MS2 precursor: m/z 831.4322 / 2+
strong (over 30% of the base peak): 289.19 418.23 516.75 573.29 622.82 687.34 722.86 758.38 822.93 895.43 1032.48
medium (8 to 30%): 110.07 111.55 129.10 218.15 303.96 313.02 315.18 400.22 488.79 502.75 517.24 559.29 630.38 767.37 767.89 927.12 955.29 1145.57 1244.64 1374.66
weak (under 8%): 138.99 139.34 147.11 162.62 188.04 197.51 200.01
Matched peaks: 147.11 is y1 +K, 218.15 is y2 +A, 289.19 is y3 +A, 418.23 is y4 +E, 630.38 is y6 +LV, 315.18 is b3 +RSA, 767.37 is b7, 895.43 is b8 +Q, 1032.48 is b9 +H, 516.75 is b9^2+, 1145.57 is b10 +L, 573.29 is b10^2+, 1244.64 is b11 +V, 622.82 is b11^2+, 687.34 is b12^2+ +E, 722.86 is b13^2+ +A, 758.38 is b14^2+ +A, 129.10 is y1-H2O, 400.22 is y4-H2O, 110.07 is imm(H)
Possible peptides:
#1 RSAPPEEQHLVEAAK (0.99)
Theoretical neutral mass: 1660.8533 Da | Explained intensity: 78% | Cleavages seen: 9 of 14 | Source protein: Inactive peptidyl-prolyl cis-trans isomerase FKBP6 (FKBP6, O75344) | Protein positions: 204-218

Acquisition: The origin of the sample is Homo sapiens. Protease used: trypsin. Tandem mass spectra were obtained by HCD.